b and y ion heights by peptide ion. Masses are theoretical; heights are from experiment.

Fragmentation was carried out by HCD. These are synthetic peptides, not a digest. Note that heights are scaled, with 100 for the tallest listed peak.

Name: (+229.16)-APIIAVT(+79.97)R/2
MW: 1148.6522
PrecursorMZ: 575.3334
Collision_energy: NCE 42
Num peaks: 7
175.119 31 y1
301.207 100 b1
398.260 7 b2
511.344 43 b3
624.428 34 b4
695.465 32 b5
794.534 5 b6

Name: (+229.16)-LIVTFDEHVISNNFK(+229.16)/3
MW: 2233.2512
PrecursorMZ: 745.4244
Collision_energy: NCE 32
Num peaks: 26
343.254 8 b1
376.276 16 y1
456.338 9 b2
523.344 10 y2
555.407 6 b3
592.829 100 b8 2+
594.340 5 y8 2+
637.387 10 y3
642.363 51 b9 2+
656.454 4 b4
658.862 5 y9 2+
698.906 15 b10 2+
716.375 2 y10 2+
742.422 5 b11 2+
751.430 15 y4
799.443 3 b12 2+
803.523 3 b5
838.462 51 y5
856.464 4 b13 2+
918.550 24 b6
929.999 1 b14 2+
946.509 2 y14 2+
951.546 53 y6
1047.592 49 b7
1050.615 14 y7
1184.651 3 b8

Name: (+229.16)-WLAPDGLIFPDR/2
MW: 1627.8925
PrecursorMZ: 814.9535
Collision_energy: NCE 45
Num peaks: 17
175.119 98 y1
290.146 4 y2
387.199 26 y3
416.250 100 b1
529.334 56 b2
534.267 13 y4
600.371 44 b3
647.351 5 y5
760.435 2 y6
812.450 11 b5
817.457 42 y7
869.472 20 b6
932.484 2 y8
982.556 5 b7
1029.536 5 y9
1100.573 3 y10
1213.658 2 y11

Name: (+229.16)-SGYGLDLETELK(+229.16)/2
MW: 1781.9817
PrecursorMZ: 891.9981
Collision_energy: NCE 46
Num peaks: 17
317.202 54 b1
374.224 58 b2
376.276 56 y1
489.360 30 y2
537.287 44 b3
594.308 61 b4
618.402 9 y3
707.393 17 b5
719.450 11 y4
822.419 100 b6
848.493 4 y5
935.504 10 b7
961.577 4 y6
1064.546 10 b8
1076.604 1 y7
1165.594 2 b9
1294.636 2 b10

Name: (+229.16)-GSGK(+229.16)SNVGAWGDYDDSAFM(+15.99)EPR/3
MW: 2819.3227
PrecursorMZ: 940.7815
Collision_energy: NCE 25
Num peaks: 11
272.172 50 y2
544.827 25 b7 2+
608.856 50 b9 2+
701.896 50 b10 2+
787.920 100 b12 2+
853.387 25 y7
926.965 50 b14 2+
968.414 25 y8
984.479 75 b15 2+
1246.505 25 y10
1275.086 50 b20 2+

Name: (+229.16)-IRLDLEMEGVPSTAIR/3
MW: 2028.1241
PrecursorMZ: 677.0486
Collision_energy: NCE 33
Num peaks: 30
175.119 14 y1
250.181 1 b2 2+
322.690 18 y6 2+
343.254 4 b1
359.240 1 y3
364.237 51 b4 2+
420.779 2 b5 2+
460.288 5 y4
485.300 24 b6 2+
547.320 8 y5
550.820 10 b7 2+
615.342 23 b8 2+
643.852 52 b9 2+
644.373 100 y6
693.387 32 b10 2+
727.466 3 b4
743.441 5 y7
800.462 20 y8
835.953 2 b13 2+
871.471 4 b14 2+
928.013 2 b15 2+
929.505 10 y9
969.593 5 b6
1060.546 9 y10
1100.634 1 b7
1189.588 3 y11
1229.676 2 b8
1286.698 11 b9
1302.672 8 y12
1385.766 7 b10

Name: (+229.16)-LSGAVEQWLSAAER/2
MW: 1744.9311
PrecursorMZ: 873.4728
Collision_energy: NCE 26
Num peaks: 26
175.119 72 y1
304.162 6 y2
343.254 100 b1
375.199 11 y3
430.286 40 b2
446.236 11 y4
487.308 14 b3
533.268 28 y5
558.345 33 b4
646.352 13 y6
657.413 43 b5
786.456 55 b6
832.431 22 y7
914.514 41 b7
960.490 45 y8
1089.532 30 y9
1100.594 18 b8
1188.601 20 y10
1213.678 26 b9
1259.638 9 y11
1300.710 11 b10
1316.659 30 y12
1371.747 7 b11
1403.691 79 y13
1442.784 8 b12
1571.827 29 b13

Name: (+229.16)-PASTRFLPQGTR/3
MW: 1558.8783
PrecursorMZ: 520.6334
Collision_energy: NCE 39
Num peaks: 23
175.119 49 y1
276.167 4 y2
279.653 22 y5 2+
333.188 11 y3
336.195 1 y6 2+
371.724 39 b5 2+
398.260 17 b2
445.258 20 b6 2+
461.247 11 y4
485.292 22 b3
501.800 39 b7 2+
538.304 4 y9 2+
550.327 3 b8 2+
558.299 100 y5
581.820 4 y10 2+
586.340 9 b4
614.356 18 b9 2+
617.339 8 y11 2+
642.867 14 b10 2+
671.383 28 y6
693.391 25 b11 2+
818.452 24 y7
1002.593 1 b7

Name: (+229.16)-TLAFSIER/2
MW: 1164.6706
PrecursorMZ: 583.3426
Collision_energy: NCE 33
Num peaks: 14
175.119 100 y1
304.162 4 y2
331.218 28 b1
417.246 2 y3
444.302 16 b2
504.278 5 y4
515.339 29 b3
651.346 9 y5
662.407 25 b4
722.383 13 y6
749.440 41 b5
835.467 16 y7
862.524 14 b6
991.566 24 b7

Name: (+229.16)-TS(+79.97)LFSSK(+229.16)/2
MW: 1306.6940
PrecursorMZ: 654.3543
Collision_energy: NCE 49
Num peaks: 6
331.218 98 b1
376.276 100 y1
463.308 90 y2
550.340 93 y3
697.408 50 y4
810.492 11 y5